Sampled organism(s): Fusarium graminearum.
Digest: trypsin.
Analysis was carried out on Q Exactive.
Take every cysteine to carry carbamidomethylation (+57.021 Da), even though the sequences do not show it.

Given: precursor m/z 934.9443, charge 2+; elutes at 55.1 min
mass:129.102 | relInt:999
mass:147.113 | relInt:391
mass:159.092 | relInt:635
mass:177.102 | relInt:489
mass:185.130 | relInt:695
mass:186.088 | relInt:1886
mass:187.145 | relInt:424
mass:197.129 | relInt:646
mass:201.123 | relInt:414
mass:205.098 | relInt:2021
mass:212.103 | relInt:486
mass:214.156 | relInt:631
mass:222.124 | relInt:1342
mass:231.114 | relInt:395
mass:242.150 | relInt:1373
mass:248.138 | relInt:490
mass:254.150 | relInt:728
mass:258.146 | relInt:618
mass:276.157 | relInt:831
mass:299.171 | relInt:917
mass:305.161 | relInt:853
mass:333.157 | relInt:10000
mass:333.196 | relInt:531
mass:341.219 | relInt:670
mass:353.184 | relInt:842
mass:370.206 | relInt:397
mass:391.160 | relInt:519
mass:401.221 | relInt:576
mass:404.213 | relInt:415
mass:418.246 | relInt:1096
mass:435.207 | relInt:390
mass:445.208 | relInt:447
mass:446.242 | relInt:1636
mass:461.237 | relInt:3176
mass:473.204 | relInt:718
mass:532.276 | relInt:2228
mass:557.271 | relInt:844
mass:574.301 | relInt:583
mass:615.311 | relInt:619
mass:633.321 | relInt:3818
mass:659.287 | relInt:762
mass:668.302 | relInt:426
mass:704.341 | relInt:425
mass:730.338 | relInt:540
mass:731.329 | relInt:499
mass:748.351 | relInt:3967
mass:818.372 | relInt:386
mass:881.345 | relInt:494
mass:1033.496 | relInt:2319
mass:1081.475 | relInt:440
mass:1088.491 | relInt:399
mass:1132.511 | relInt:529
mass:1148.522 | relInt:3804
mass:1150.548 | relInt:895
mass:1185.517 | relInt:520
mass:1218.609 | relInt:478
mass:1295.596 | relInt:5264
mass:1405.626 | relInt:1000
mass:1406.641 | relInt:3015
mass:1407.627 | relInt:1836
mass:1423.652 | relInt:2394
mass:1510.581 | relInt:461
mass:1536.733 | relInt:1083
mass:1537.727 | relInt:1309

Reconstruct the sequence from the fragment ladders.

At charge 2+, a precursor m/z of 934.9443 gives a neutral mass of 1867.874 Da.

y series, reading in from the C-terminus, initial value water plus a proton (19.018):
y1 147.113: +128.095 = K
y2 276.157: +129.044 = E
y3 404.213: +128.056 = Q
y4 461.237: +57.024 = G
y5 532.276: +71.039 = A
y6 633.321: +101.045 = T
y7 748.351: +115.030 = D
y9 1033.496: +285.145 = a gap that could be E + R, or V + W
y10 1148.522: +115.026 = D
y11 1295.596: +147.074 = F
y12 1423.652: +128.056 = Q
y13 1536.733: +113.081 = L/I
What remains between the final y ion and the whole peptide (MH+)? 332.15 = residues not identified by this step

b series, read from the N-terminus, starting from a proton (1.007):
b2 205.098: +204.091 = a gap that could be F + G
b3 333.157: +128.059 = Q
b4 446.242: +113.085 = L/I
b5 574.301: +128.059 = Q

Together the steps give [gap 204.091]QLQFD[gap 285.145]DTAGQEK, with each open stretch written as its mass. L stands for leucine or isoleucine, which have the same mass.

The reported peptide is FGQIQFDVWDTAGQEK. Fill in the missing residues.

- FG: calculated 204.090, observed 204.091
- VW: calculated 285.148, observed 285.145
Calculated mass 1867.874 Da; observed 1867.874 Da.

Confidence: 99%
Assigned peaks:
  129.102 y1-H2O
  147.113 y1
  159.092 Imm-W
  177.102 a2
  186.088 int GQ
  205.098 b2
  214.156 int QI-CO
  242.150 int QI
  258.146 y2-H2O
  276.157 y2
  299.171 int GQI
  305.161 a3
  333.157 b3
  370.206 int QIQ
  391.160 int QFD
  404.213 y3
  418.246 a4
  446.242 b4
  461.237 y4
  532.276 y5
  557.271 b5-NH3
  574.301 b5
  615.311 y6-H2O
  633.321 y6
  704.341 b6-NH3
  730.338 y7-H2O
  731.329 y7-NH3
  748.351 y7
  1033.496 y9
  1148.522 y10
  1295.596 y11
  1405.626 y12-H2O
  1406.641 y12-NH3
  1423.652 y12
  1536.733 y13
  1537.727 y13 isotope